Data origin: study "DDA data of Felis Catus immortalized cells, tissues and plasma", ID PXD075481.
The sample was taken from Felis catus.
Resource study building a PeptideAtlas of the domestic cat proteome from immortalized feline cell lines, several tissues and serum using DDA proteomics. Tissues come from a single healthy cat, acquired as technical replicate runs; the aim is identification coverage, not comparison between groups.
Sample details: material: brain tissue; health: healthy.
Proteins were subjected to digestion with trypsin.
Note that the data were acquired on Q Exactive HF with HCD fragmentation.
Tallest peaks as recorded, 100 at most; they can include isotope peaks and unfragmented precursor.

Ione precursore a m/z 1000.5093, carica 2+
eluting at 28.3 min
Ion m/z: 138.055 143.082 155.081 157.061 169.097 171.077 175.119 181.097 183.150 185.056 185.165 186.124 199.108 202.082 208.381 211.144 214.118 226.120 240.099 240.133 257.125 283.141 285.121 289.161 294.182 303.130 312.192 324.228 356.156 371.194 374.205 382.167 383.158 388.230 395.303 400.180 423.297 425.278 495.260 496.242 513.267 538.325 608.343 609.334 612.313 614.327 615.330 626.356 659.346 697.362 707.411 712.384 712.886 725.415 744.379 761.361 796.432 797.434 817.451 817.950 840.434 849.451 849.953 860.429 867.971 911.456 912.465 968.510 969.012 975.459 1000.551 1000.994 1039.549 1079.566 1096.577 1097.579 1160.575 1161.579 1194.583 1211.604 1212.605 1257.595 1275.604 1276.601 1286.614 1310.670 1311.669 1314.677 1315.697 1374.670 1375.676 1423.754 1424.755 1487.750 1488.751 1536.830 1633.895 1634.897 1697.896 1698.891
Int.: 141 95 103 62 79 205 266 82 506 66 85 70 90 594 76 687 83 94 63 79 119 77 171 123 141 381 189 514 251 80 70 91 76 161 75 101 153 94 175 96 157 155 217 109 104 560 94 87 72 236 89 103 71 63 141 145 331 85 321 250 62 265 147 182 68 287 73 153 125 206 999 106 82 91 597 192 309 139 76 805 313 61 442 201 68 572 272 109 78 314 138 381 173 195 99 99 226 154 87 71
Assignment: SNTPILVDGKDVM[+15.9949]PEVNR (0.99)
PTMs: oxidation on M13 | Molecular formula: C84H142N24O30S | Theoretical neutral mass: 1999.0044 Da | Explained intensity: 73% | From protein: Glucose-6-phosphate isomerase (GPI, A0ABI7XMM7) | Residues: 187-204 | Neutral mass: 1999.004 Da
What each peak is: 175.119 = y(1), 185.056 = b(2)-17, 202.082 = b(2), 285.121 = b(3)-18, 289.161 = y(2), 294.182 = internal-TPI-18, 303.130 = b(3), 312.192 = internal-TPI, 324.228 = internal-PIL, 382.167 = b(4)-18, 383.158 = b(4)-17, 388.230 = y(3), 400.180 = b(4), 423.297 = internal-PILV, 425.278 = internal-TPIL, 495.260 = b(5)-18, 496.242 = b(5)-17, 513.267 = b(5), 538.325 = internal-PILVD, 608.343 = b(6)-18, 609.334 = b(6)-17, 614.327 = y(5), 615.330 = y(5) 13C, 626.356 = b(6), 697.362 = y(6)-64, 707.411 = b(7)-18, 712.384 = y(13)-64^2, 712.886 = y(13)-64^2 13C, 725.415 = b(7), 744.379 = y(13)^2, 761.361 = y(6), 796.432 = y(7)-64, 797.434 = y(7)-64 13C, 817.451 = y(15)-64^2, 817.950 = y(15)-64^2 13C, 849.451 = y(15)^2, 849.953 = y(15)^2 13C, 860.429 = y(7), 911.456 = y(8)-64, 912.465 = y(8)-64 13C, 968.510 = prec-64^2, 969.012 = prec-64^2 13C, 975.459 = y(8), 1039.549 = y(9)-64, 1096.577 = y(10)-64, 1097.579 = y(10)-64 13C, 1160.575 = y(10), 1161.579 = y(10) 13C, 1211.604 = y(11)-64, 1212.605 = y(11)-64 13C, 1257.595 = y(11)-18, 1275.604 = y(11), 1276.601 = y(11) 13C, 1310.670 = y(12)-64, 1311.669 = y(12)-64 13C, 1374.670 = y(12), 1375.676 = y(12) 13C, 1423.754 = y(13)-64, 1424.755 = y(13)-64 13C, 1487.750 = y(13), 1488.751 = y(13) 13C, 1536.830 = y(14)-64, 1633.895 = y(15)-64, 1634.897 = y(15)-64 13C, 1697.896 = y(15), 1698.891 = y(15) 13C